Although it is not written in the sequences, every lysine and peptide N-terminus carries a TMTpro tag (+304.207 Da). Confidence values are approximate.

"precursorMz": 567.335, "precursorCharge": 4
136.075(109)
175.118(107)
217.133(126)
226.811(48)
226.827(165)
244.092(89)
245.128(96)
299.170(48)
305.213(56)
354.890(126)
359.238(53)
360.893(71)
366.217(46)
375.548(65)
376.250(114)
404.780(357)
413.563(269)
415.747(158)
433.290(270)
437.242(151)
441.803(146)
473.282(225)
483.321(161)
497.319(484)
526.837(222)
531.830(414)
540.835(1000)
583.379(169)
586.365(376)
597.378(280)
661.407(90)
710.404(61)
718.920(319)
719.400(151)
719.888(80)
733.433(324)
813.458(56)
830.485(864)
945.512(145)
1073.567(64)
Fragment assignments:
ion	m/z
y1	175.118
y3	359.238
y4	473.282
y5	586.365
y6	733.433
y7	830.485
y7++	415.747
y8	945.512
y9	1073.567
b1	376.250
b2++	404.780
b3++	433.290
b4++	497.319
b5++	540.835
b6++	597.378
b7++	661.407
b8++	718.920
y7-NH3	813.458
b5-H2O++	531.830
b8-NH3++	710.404
internal PF-CO	217.133
internal QD	244.092
internal PF	245.128
internal LNA	299.170
whole tag	305.213
Proposed peptide: AKGQSLQDPFLNALR (0.99)
Molecular formula: C89[13C]14H170N24[15N]4O28
Calculated mass: 2265.3090 Da
Explained intensity: 76%
Measured neutral mass: 2265.311 Da

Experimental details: The protease here was trypsin. Tandem mass spectra were obtained on Orbitrap Fusion Lumos.